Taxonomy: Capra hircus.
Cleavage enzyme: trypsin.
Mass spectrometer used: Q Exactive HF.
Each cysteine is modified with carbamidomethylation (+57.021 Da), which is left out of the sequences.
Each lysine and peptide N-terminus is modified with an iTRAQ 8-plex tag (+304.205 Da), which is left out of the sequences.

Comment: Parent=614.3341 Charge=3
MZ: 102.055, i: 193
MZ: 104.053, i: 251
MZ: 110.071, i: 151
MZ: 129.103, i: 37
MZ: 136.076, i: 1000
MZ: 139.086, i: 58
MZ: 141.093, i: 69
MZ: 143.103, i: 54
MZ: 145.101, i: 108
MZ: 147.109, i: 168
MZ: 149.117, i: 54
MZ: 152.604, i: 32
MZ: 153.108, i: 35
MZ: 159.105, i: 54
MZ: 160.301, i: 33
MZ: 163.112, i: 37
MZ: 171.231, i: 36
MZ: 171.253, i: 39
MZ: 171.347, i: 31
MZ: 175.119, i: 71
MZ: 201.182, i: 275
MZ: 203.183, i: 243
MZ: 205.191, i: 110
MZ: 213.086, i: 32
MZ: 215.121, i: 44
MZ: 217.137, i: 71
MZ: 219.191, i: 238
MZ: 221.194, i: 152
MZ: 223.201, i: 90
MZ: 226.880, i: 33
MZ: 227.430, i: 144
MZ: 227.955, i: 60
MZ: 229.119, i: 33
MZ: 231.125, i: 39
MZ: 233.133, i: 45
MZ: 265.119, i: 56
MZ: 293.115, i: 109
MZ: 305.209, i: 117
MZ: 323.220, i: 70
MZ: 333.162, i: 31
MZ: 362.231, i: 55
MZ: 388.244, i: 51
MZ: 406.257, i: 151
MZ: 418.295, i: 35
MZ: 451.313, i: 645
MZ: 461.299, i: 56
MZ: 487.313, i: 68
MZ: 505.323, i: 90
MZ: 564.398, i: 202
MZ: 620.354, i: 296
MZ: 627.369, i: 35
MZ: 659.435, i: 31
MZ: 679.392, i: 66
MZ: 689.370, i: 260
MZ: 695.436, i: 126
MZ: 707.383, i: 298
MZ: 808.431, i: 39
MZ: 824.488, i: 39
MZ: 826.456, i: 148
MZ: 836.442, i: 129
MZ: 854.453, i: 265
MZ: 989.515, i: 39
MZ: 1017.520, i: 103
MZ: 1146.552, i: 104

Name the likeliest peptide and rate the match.
TVDSFYEMLK
Estimated confidence: 0.99
Other candidates: n/a

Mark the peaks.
{"102.055": "imm. E", "104.053": "imm. M", "136.076": "imm. Y", "305.209": "intact tag", "406.257": "b1", "451.313": "y1", "487.313": "b2-H2O", "505.323": "b2", "564.398": "y2", "620.354": "b3", "679.392": "a4", "689.370": "b4-H2O", "695.436": "y3", "707.383": "b4", "824.488": "y4", "826.456": "a5", "836.442": "b5-H2O", "854.453": "b5", "989.515": "a6", "1017.520": "b6", "1146.552": "b7"}